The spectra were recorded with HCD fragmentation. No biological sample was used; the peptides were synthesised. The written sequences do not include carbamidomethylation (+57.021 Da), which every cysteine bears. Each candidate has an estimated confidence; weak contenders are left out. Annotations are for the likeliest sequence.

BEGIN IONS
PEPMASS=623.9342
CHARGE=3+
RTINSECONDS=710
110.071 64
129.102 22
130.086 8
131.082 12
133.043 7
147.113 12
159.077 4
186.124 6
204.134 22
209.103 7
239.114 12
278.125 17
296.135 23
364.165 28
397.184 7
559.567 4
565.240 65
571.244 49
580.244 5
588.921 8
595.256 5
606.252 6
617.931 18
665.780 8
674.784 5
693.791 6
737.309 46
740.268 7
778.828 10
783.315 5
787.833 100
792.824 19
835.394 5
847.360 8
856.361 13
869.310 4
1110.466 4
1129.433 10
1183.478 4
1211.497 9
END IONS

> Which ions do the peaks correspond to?
mz,ion
787.83,y_13^2+
110.07,imm. H
571.24,y_14^3+
737.31,y_12^2+
364.17,y_3
296.14,b_3
129.10,y_1-H2O
204.13,y_2
617.93,precursor-H2O^3+
278.13,b_3-H2O
856.36,y_14^2+
147.11,y_1
131.08,a_2
239.11,int HT
778.83,y_13-H2O^2+
1129.43,y_9
130.09,y_1-NH3
847.36,y_14-H2O^2+
133.04,imm. C(cam)
740.27,y_6
209.10,int AH
397.18,b_4
186.12,y_2-H2O
693.79,y_11^2+
580.24,y_5
159.08,b_2
869.31,y_7

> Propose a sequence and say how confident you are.
#1 SAHTSTRPYECSECGK (99%)